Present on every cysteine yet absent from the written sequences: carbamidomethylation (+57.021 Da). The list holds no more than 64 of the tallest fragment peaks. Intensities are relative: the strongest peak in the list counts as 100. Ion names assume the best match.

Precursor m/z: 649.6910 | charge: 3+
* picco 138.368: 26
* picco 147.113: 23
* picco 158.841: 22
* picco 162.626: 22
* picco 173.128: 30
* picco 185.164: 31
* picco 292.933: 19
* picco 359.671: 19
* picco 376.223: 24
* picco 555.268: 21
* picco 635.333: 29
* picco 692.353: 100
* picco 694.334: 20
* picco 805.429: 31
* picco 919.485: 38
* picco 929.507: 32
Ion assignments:
mz,ion
147.113,y1+
376.223,y4+
635.333,y7+
692.353,y8+
805.429,y9+
919.485,y10+
929.507,b8+
First choice: LTKNEVLMVNIGSTATGAK
Probability: 90%
Runners-up: none in contention
Mods: none
Calculated mass: 1946.0507 Da
Precursor mass error: +0.3 ppm
Protein match: Eukaryotic translation initiation factor 2 subunit gamma (ASPBRDRAFT_66284, A0A1L9UHY7)
Protein positions: 441-459
Species: Aspergillus brasiliensis
Order taken from the database: L1-M8, S13-A15, T16-A18

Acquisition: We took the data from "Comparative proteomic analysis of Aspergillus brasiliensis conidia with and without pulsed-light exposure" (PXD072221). Taxon: Aspergillus brasiliensis CBS 101740. Recorded for this sample: strain: CBS 101740; material: conidia; treatment: untreated control; dose: 0 J/cm2. Protease used: trypsin. The instrument in this experiment was Q Exactive HF.